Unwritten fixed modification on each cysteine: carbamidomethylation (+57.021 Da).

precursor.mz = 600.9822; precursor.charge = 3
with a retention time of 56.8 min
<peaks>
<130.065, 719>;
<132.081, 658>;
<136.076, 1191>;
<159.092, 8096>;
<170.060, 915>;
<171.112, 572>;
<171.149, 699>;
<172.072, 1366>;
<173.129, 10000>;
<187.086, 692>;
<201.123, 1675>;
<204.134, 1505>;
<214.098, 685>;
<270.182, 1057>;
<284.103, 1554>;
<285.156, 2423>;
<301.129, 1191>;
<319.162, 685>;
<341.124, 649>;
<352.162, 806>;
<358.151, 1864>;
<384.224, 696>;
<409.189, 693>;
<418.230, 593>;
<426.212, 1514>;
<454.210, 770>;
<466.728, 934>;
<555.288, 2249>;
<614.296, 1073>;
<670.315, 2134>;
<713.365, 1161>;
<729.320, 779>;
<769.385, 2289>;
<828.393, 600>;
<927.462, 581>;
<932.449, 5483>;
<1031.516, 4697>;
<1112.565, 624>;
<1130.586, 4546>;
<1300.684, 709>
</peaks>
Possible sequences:
1. SLWNGIVVYVDHVDGK (confidence 99%)
Modifications: none
Chemical formula: C83H125N21O24
Monoisotopic mass: 1799.9206 Da
Precursor mass error: +2.3 ppm
Annotation:
<peaks>
<130.065, 719> unknown;
<132.081, 658> unknown;
<136.076, 1191> immonium Y;
<159.092, 8096> immonium W;
<170.060, 915> unknown;
<171.112, 572> GI internal;
<171.149, 699> unknown;
<172.072, 1366> NG internal;
<173.129, 10000> a2;
<187.086, 692> unknown;
<201.123, 1675> b2;
<204.134, 1505> y2;
<214.098, 685> unknown;
<270.182, 1057> GIV internal;
<284.103, 1554> unknown;
<285.156, 2423> NGI internal;
<301.129, 1191> WN internal;
<319.162, 685> y3;
<341.124, 649> unknown;
<352.162, 806> VDH internal;
<358.151, 1864> WNG internal;
<384.224, 696> NGIV internal;
<409.189, 693> unknown;
<418.230, 593> y4;
<426.212, 1514> unknown;
<454.210, 770> unknown;
<466.728, 934> y8 2+;
<555.288, 2249> y5;
<614.296, 1073> unknown;
<670.315, 2134> y6;
<713.365, 1161> unknown;
<729.320, 779> unknown;
<769.385, 2289> y7;
<828.393, 600> unknown;
<927.462, 581> unknown;
<932.449, 5483> y8;
<1031.516, 4697> y9;
<1112.565, 624> y10-H2O;
<1130.586, 4546> y10;
<1300.684, 709> y12
</peaks>

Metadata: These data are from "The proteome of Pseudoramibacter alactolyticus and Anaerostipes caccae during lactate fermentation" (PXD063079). Species in the dataset: Anaerostipes caccae and Pseudoramibacter alactolyticus. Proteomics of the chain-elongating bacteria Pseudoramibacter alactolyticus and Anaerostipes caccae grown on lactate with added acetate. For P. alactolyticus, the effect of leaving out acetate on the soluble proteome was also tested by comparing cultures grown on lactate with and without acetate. Recorded for this sample: material: cells; time: mid-exponential phase. Enzymatic digestion was performed using trypsin. Which instrument and fragmentation? Q Exactive and HCD.